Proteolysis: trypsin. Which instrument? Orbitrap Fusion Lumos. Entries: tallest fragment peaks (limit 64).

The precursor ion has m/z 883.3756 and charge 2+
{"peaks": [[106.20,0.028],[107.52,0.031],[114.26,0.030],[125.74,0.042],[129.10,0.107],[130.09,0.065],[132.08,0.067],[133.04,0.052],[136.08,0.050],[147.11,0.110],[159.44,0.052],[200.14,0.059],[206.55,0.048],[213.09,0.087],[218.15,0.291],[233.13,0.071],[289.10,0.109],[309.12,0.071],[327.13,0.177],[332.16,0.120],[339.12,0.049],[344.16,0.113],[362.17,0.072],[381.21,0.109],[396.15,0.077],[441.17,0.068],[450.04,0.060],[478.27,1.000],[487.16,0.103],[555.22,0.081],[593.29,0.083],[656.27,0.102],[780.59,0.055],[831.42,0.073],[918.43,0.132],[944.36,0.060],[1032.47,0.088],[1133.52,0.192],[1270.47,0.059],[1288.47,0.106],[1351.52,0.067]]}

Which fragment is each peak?
- 478.27: y4
- 218.15: y2
- 1133.52: y10
- 327.13: b3-H2O
- 918.43: y8
- 332.16: int. PYA
- 344.16: int. QTN
- 147.11: y1
- 289.10: int. C(cam)Q
- 381.21: y3
- 129.10: y1-H2O
- 1288.47: b11
- 487.16: b4-H2O
- 1032.47: y9
- 213.09: b2-H2O
- 593.29: y5
- 441.17: int. STHD
- 130.09: y1-NH3
- 1270.47: b11-H2O
- 200.14: y2-H2O
- 133.04: imm(C(cam))
- 136.08: imm(Y)

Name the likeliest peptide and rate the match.
ETNC(cam)QTNSTHDPYAK (99%)

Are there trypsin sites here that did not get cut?
No site was missed.

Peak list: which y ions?
y1, y2, y3, y4, y5, y8, y9 and y10.

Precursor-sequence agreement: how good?
The m/z calculates to 883.3759, so the error is -0.4 ppm.